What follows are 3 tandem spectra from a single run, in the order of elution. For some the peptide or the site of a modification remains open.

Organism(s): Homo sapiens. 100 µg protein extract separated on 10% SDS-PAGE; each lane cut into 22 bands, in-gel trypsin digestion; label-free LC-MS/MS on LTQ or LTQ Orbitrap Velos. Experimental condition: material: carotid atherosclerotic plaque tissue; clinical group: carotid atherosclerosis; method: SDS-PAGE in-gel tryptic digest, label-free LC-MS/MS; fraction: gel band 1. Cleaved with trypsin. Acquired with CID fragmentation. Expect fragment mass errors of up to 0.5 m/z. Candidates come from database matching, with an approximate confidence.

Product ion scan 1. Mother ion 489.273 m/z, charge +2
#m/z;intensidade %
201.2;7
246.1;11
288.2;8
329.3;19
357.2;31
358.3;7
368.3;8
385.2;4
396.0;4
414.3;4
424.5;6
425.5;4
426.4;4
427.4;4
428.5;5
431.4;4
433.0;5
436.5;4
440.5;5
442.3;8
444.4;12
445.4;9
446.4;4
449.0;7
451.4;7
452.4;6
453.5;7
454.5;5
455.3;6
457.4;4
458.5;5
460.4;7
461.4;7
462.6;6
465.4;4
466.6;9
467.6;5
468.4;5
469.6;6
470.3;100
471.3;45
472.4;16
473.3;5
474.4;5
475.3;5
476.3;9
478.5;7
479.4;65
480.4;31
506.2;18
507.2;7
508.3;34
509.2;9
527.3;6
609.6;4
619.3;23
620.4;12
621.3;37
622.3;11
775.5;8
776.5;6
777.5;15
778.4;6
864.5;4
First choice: ISGVIGP[Oxidation]YR, 70%
Fragment matches: {"508.3": "y4", "621.3": "y5", "777.5": "y7", "864.5": "y8", "201.2": "b2", "357.2": "b4", "470.3": "b5", "527.3": "b6", "329.3": "a4", "442.3": "a5", "775.5": "a8", "358.3": "b4 isotope", "509.2": "y4 isotope", "622.3": "y5 isotope", "778.4": "y7 isotope"}

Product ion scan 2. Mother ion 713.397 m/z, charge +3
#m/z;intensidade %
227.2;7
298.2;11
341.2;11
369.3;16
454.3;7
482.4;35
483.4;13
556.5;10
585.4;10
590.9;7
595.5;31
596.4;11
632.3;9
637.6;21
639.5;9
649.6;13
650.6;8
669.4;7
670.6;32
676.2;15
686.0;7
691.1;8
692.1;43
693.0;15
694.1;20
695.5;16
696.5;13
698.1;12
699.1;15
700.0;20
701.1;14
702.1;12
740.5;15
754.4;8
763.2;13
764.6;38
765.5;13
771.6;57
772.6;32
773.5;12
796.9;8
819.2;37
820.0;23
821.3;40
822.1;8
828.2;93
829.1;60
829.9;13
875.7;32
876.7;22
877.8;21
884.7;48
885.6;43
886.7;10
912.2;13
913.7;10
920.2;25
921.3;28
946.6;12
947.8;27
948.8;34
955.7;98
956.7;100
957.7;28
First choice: unknown

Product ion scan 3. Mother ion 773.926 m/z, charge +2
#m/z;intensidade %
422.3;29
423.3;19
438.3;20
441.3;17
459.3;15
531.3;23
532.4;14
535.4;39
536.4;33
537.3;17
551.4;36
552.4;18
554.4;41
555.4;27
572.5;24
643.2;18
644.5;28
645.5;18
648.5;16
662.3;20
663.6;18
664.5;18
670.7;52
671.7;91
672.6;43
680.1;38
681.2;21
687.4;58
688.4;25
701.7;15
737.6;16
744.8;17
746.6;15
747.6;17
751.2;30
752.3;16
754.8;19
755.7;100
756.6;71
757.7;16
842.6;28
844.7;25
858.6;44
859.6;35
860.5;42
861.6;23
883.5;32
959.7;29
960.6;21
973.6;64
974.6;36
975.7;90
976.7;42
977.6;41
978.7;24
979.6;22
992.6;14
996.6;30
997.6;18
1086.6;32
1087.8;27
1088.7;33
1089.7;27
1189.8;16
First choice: no peptide assigned